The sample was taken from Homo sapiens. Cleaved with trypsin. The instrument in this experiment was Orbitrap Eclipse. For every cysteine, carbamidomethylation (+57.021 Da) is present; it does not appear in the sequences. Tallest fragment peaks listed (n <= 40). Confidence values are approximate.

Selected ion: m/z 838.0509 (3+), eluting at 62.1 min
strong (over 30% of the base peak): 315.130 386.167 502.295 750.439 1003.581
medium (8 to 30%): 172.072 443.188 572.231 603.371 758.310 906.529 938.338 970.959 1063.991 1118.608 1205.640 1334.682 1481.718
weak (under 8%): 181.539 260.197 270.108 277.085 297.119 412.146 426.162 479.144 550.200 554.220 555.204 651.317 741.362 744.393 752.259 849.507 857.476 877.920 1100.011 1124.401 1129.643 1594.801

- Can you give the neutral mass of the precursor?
  M = (m/z − 1.00728) × 3 = 2511.131 Da.

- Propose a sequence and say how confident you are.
  [Acetyl]-TGNAGEWCLM[Oxidation]ESDPGVFTELIK, probability 99%

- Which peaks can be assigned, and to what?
  y2 260.197; y5 603.371; y6 750.439; y7 849.507; y8 906.529; y9 1003.581; y9++ 502.295; y10 1118.608; y11 1205.640; y12 1334.682; y13 1481.718; y13++ 741.362; y14 1594.801; y15++ 877.920; y16++ 970.959; y18++ 1063.991; b3 315.130; b4 386.167; b5 443.188; b6 572.231; b7 758.310; b3-H2O 297.119; b5-NH3 426.162; b6-H2O 554.220; b6-NH3 555.204; internal GN 172.072; internal DPG 270.108; internal M[Oxidation]E 277.085; internal M[Oxidation]ESD 479.144; internal CLM[Oxidation]E 550.200

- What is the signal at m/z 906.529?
  The peak at m/z 906.529 comes from y8, that is, the last 8 residues (GVFTELIK), charge 1+.

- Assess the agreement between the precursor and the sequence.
  The calculated value is m/z 838.0505, and the resulting error is +0.4 ppm.